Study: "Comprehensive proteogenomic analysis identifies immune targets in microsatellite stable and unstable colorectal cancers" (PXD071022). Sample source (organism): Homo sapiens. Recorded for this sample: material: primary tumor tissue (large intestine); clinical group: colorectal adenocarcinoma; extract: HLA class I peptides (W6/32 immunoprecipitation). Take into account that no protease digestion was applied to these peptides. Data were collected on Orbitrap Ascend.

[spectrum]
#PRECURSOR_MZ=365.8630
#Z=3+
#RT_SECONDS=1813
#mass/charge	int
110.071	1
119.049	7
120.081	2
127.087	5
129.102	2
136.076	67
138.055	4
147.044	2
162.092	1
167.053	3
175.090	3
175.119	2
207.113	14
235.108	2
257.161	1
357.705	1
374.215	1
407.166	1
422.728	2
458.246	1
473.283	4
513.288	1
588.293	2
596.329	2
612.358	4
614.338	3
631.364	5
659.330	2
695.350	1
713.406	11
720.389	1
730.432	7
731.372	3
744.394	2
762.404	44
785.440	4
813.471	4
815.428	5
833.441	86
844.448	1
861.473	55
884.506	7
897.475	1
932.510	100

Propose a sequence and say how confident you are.
1. YAMTRAQRV 99%

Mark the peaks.
Imm-Y at 136.076, a2 at 207.113, b2 at 235.108, y2-NH3 at 257.161, y7-NH3++ at 422.728, y8-NH3++ at 458.246, y4 at 473.283, y5-NH3 at 612.358, y6-NH3 at 713.406, y6 at 730.432, y7-NH3 at 844.448, y7 at 861.473, y8 at 932.510